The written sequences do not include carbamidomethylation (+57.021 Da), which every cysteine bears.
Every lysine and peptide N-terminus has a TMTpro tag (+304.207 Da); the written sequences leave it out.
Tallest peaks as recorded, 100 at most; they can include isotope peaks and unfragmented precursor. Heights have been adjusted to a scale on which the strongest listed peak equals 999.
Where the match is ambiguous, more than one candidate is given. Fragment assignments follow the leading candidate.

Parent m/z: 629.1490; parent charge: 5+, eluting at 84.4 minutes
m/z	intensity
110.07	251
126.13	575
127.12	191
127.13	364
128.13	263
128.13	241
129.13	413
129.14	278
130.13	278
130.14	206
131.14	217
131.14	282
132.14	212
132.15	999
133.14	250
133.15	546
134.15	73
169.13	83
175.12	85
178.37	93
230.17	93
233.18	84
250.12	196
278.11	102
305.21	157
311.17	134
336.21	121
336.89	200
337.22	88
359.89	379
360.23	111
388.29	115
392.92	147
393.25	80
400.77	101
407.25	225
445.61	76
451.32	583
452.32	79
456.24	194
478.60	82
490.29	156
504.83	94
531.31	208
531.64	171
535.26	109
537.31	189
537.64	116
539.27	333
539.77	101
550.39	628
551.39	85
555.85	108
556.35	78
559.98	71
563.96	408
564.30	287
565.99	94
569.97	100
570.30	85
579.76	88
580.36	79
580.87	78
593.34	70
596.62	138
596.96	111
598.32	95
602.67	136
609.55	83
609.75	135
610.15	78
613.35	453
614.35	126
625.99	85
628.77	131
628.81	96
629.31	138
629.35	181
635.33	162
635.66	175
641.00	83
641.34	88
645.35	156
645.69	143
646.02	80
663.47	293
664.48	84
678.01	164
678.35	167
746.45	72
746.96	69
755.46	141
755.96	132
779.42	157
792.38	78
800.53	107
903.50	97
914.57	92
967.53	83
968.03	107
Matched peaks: y1 (451.32) | y2 (550.39) | y3 (663.47) | y4 (800.53) | y4²⁺ (400.77) | y5 (914.57) | y7²⁺ (555.85) | b3²⁺ (504.83) | b3³⁺ (336.89) | b12³⁺ (635.33) | b13³⁺ (678.01) | b12-H3PO4²⁺ (903.50) | b13-H3PO4²⁺ (967.53) | p-H3PO4⁵⁺ (609.55) | int. PVN (311.17) | immonium H (110.07) | cleaved tag (305.21) | reporter ion (126.13) | reporter ion (127.12) | reporter ion (127.13) | reporter ion (128.13) | reporter ion (128.13) | reporter ion (129.13) | reporter ion (129.14) | reporter ion (130.13) | reporter ion (130.14) | reporter ion (131.14) | reporter ion (131.14) | reporter ion (132.14) | reporter ion (132.15) | reporter ion (133.14) | reporter ion (133.15) | reporter ion (134.15) | b3³⁺ iso1 (337.22) | y1 iso1 (452.32) | y2 iso1 (551.39) | y7²⁺ iso1 (556.35) | p-H3PO4⁵⁺ iso1 (609.75) | b12³⁺ iso1 (635.66) | y3 iso1 (664.48) | b13³⁺ iso1 (678.35) | b13-H3PO4²⁺ iso1 (968.03)
Ranked matches: {"RKDS[Phospho]VWGSGGGQQPVNHLVK": "99%"}
Mass error: +0.6 ppm | Intensity explained: 55% | Organism: Mus musculus | Order not fixed by the main ion series: R1-D3, S4-Q12, P14-V15

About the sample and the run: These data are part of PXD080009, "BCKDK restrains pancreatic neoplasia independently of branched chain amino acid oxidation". In terms of species, the sample is from Mus musculus. Experimental condition: material: pancreas tissue; extract: phosphopeptide enrichment (Fe-NTA). The protease here was trypsin. The instrument in this experiment was Orbitrap Fusion Lumos; ions were fragmented by HCD.